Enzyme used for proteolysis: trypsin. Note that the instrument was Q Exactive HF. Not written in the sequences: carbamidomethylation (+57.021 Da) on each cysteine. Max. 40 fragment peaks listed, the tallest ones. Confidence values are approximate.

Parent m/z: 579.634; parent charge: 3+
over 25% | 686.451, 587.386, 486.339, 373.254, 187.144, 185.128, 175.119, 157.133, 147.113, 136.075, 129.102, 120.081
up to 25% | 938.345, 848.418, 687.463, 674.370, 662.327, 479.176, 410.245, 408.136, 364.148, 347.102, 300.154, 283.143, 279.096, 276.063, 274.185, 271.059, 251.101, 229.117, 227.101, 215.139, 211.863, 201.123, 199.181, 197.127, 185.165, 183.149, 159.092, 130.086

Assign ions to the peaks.
y1 +R (175.12), y2 +V (274.19), y3 +V (373.25), y4 +L (486.34), y5 +T (587.39), y6 +V (686.45), b2 +AI (185.13), b3 +D (300.15), b8 (938.35), a2 (157.13), int(TL-CO) (187.14), int(TL-H2O) (197.13), int(VT) (201.12), int(TL) (215.14), int(ID) (229.12), int(DY-CO) (251.10), int(CD) (276.06), int(DY) (279.10), int(ACD) (347.10), int(YEA) (364.15), int(DYE) (408.14), int(DYEA) (479.18), immonium Y (136.08)

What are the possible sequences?
AIDYEACDLVTLVVR (almost certain)

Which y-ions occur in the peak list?
y1, y2, y3, y4, y5 and y6.

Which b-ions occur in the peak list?
b2, b3 and b8.

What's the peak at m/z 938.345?
The peak at m/z 938.345 comes from b8, that is, the first 8 residues (AIDYEACD), charge 1+.

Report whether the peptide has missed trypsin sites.
No missed cleavages.